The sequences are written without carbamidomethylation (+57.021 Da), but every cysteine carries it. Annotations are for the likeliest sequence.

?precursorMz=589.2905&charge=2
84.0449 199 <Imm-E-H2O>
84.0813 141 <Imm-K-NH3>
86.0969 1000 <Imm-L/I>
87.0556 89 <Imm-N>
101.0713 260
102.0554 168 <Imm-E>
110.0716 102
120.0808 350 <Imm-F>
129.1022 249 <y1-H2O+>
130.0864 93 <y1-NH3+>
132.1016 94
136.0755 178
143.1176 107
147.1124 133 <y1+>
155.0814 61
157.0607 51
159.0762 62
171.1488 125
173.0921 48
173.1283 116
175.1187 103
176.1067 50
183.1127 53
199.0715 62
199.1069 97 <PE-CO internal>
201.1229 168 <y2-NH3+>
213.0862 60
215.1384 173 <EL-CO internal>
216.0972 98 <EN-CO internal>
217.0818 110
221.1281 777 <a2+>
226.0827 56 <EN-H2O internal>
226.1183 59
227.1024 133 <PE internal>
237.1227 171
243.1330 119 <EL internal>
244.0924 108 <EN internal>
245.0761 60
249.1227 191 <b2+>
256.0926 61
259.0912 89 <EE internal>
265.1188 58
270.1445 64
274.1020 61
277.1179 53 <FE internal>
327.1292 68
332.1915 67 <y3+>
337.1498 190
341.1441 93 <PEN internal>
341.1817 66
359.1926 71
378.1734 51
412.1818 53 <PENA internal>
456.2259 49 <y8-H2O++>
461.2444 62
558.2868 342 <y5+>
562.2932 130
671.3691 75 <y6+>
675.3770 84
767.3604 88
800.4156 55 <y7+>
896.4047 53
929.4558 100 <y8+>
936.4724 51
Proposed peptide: TFEELPENAK, probability 0.99
Formula: C52H80N12O19; Mass error: +0.2 ppm; Matched intensity: 63%; Cleavages seen: 6 of 9; From protein: Adenylosuccinate synthetase isozyme 2 (adss2, Q568F6); Precursor neutral mass: 1176.566 Da; Order taken from the database: T1-F2, P6-E7, N8-A9

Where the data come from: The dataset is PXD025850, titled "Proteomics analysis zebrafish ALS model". The sample is from Danio rerio. Sample conditions: material: whole larvae; time: 6 days post fertilization. enzyme=trypsin. The mass spectrometer used for acquisition was Q Exactive.